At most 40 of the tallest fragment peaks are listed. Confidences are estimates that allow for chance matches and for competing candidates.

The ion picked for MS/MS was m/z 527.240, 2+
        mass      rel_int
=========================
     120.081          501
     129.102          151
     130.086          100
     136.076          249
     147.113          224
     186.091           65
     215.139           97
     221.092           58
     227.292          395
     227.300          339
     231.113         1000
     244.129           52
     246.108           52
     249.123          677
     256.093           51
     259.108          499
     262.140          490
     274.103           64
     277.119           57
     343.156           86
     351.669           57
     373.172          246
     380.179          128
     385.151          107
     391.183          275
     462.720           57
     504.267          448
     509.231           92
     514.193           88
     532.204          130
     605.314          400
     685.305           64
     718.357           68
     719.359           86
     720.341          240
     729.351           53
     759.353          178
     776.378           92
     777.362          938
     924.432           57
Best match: EFGN[Deamidated]TLEDK
Conf.: 0.98
Alternative assignments: none
Molecular formula: C45H68N10O19
Theoretical neutral mass: 1052.4662 Da
Share of listed intensity explained: 68%
Bonds covered: 8 of 8
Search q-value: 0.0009
From protein: Apolipoprotein C-I (APOC1, P02654)
Location: 39-47
Taxon: Homo sapiens
Measured neutral mass: 1052.465 Da
Residues the ladder does not order: none
Explained peaks:
120.08 Imm-F
129.10 y1-H2O
130.09 y1-NH3
147.11 y1
215.14 int(TL)
244.13 y2-H2O
249.12 a2
256.09 int(GN[Deamidated]T-H2O)
259.11 b2-H2O
262.14 y2
274.10 int(GN[Deamidated]T)
277.12 b2
351.67 y6-H2O++
373.17 y3-H2O
380.18 y7-H2O++
391.18 y3
462.72 y8++
504.27 y4
532.20 b5-H2O
605.31 y5
720.34 y6
759.35 y7-H2O
777.36 y7
924.43 y8

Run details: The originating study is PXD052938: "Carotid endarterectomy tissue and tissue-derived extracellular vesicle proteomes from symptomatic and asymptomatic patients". Material from Homo sapiens was analysed. enzyme=trypsin. Setup: Orbitrap Exploris 480, HCD.